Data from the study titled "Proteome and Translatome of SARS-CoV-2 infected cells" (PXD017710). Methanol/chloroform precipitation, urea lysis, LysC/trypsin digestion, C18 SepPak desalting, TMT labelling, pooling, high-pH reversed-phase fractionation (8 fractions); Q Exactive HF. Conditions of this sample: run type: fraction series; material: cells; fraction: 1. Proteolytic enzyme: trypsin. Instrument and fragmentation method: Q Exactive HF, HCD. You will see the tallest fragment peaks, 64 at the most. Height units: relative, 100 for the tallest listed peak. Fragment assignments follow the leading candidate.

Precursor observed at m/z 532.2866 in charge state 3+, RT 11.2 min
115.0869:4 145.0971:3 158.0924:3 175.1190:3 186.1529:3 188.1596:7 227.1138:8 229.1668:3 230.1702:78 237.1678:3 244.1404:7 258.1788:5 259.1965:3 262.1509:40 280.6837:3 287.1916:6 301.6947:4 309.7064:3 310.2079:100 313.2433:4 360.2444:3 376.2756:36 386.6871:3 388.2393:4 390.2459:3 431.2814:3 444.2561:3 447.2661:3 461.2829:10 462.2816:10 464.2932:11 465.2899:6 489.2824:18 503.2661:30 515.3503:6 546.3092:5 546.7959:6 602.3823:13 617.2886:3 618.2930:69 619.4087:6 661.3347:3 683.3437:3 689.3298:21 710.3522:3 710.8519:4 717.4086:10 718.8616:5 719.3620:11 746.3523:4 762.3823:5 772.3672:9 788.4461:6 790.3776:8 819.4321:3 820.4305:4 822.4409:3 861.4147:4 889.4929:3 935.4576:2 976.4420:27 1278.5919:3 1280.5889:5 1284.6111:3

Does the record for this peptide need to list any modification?
Yep: a TMT 6/10/11-plex tag on the N-terminus and a TMT 6/10/11-plex tag on K11.

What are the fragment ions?
- whole tag, 230.1702
- SR internal, 244.1404
- y2-NH3²⁺, 258.1788
- a1, 259.1965
- b1, 287.1916
- y3-NH3²⁺, 301.6947
- y3²⁺, 310.2079
- a2, 360.2444
- y1, 376.2756
- b2, 388.2393
- y7²⁺, 489.2824
- b3, 503.2661
- y2-NH3, 515.3503
- y8²⁺, 546.7959
- y3-NH3, 602.3823
- b4, 618.2930
- y3, 619.4087
- a5, 661.3347
- b5, 689.3298
- y4-NH3, 717.4086
- a6, 762.3823
- b6-H2O, 772.3672
- y5-NH3, 788.4461
- b6, 790.3776
- b7, 861.4147
- y6-NH3, 889.4929
- b8, 976.4420

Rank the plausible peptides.
(tmt)-GTDDATADSRK(tmt)
Probability correct: 99%
Competing matches: none close

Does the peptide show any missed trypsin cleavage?
No cut occurred after R10, so the count is 1.

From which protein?
Dipeptidyl peptidase 4 (DPP4, P27487), residues 31 to 41.